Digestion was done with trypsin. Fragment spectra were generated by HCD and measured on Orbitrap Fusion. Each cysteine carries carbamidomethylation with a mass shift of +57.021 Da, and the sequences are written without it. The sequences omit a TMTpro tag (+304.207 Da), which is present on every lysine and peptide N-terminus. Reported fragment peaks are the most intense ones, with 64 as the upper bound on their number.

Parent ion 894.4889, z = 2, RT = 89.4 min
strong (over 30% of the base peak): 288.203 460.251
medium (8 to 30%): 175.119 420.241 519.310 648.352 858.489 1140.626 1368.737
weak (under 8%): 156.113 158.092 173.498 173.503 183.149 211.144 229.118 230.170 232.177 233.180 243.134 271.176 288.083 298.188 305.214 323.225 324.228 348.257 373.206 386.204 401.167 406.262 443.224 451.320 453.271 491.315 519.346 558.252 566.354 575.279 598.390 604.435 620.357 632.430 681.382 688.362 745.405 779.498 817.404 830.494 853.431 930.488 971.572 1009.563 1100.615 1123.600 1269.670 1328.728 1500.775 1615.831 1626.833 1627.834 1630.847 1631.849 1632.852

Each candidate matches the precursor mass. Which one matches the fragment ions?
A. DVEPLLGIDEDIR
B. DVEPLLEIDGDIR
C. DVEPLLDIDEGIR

DVEPLLEIDGDIR, option B.

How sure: confident
Matched peaks: 288.203 y2; 460.251 y4; 648.352 b3; 420.241 b1; 175.119 y1; 1140.626 y10; 1368.737 y12; 519.310 b2; 858.489 b5; 305.214 intact tag; 688.362 y6; 271.176 y2-NH3; 1100.615 b7; 620.357 a3; 453.271 internal EPLL; 971.572 b6; 491.315 a2; 183.149 internal PL-CO; 158.092 y1-NH3; 1269.670 y11; 1328.728 b9; 830.494 a5; 401.167 internal IDGD; 1500.775 b11; 211.144 internal PL; 745.405 b4; 930.488 y8; 817.404 y7; 386.204 y3-NH3; 575.279 y5; 243.134 internal LE; 681.382 internal PLLEID; 324.228 internal PLL; 288.083 internal DGD; 566.354 internal PLLEI; 558.252 y5-NH3; 1123.600 y10-NH3; 229.118 internal VE; 443.224 y4-NH3